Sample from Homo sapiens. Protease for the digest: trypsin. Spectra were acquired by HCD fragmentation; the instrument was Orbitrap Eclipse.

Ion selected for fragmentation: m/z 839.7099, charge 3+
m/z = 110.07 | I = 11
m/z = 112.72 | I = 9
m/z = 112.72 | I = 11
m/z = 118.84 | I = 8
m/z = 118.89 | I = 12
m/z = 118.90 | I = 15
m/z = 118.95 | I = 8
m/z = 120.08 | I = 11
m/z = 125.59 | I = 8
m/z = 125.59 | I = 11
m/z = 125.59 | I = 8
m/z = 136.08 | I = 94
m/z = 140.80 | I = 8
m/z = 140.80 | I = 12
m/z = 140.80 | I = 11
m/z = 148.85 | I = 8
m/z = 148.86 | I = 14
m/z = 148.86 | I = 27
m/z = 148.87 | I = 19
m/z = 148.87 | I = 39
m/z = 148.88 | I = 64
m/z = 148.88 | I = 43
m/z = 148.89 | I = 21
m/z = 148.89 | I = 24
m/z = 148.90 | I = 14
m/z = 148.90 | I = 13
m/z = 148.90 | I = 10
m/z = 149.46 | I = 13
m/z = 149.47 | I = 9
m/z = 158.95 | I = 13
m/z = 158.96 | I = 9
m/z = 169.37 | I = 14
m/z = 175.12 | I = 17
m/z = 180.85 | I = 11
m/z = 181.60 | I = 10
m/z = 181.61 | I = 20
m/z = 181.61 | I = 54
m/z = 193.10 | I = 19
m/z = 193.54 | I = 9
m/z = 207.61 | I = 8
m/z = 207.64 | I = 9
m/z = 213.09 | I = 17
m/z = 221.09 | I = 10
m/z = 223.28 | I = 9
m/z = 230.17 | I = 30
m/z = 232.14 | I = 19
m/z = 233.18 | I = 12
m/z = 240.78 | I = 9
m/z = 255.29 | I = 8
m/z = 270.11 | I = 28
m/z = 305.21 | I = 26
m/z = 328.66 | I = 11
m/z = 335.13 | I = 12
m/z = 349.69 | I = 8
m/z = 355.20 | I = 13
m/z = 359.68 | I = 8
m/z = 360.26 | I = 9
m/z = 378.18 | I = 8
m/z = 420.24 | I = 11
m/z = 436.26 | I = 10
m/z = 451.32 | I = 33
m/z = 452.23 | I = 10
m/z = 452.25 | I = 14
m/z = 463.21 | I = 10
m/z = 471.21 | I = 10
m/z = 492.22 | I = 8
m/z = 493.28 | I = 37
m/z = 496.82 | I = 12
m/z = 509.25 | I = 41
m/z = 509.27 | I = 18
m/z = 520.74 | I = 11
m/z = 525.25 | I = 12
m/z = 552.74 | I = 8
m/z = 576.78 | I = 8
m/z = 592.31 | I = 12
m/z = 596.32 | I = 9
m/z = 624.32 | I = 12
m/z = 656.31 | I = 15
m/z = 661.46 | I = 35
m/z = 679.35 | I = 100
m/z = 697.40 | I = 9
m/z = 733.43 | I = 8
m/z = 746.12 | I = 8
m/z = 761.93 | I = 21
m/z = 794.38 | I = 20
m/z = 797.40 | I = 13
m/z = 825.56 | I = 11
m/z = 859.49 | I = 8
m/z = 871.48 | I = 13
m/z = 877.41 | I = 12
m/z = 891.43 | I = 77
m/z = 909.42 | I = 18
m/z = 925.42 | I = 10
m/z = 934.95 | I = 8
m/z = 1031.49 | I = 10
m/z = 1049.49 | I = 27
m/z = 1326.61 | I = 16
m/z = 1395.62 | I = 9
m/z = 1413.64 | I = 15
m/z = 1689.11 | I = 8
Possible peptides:
1. [+304.2071]-M[+15.9949]GM[+15.9949]GNNYSGGYGTPDGLGGYGR - confident, 99%
Modified residues: a TMTpro tag on the N-terminus, oxidation on M1 and oxidation on M3; Molecular formula: C99[13C]7H158N28[15N]2O37S2; Calculated monoisotopic mass: 2516.1021 Da; Backbone bonds with an ion: 13 of 21; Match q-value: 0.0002; From protein: Heterogeneous nuclear ribonucleoprotein H3 (HNRNPH3, P31942); Location: 302-323; Organism: Homo sapiens; Precursor neutral mass: 2516.108 Da; Residues whose order the peaks leave open: G4-Y7, G9-Y11, G12-T13, G16-L17, G19-Y20
Identified fragments:
  136.08 immonium Y
  175.12 y1
  232.14 y2
  270.11 int PDG
  305.21 tag ion
  335.13 int GGYG
  378.18 y3-NH3
  452.23 y4
  452.25 b1
  492.22 y5-NH3
  509.25 y5
  509.27 b2
  592.31 b3-CH4SO
  656.31 b3
  679.35 y7
  794.38 y8
  877.41 b6-CH4SO
  891.43 y9
  1031.49 y11-H2O
  1049.49 y11
  1326.61 y14
  1395.62 y15-H2O
  1413.64 y15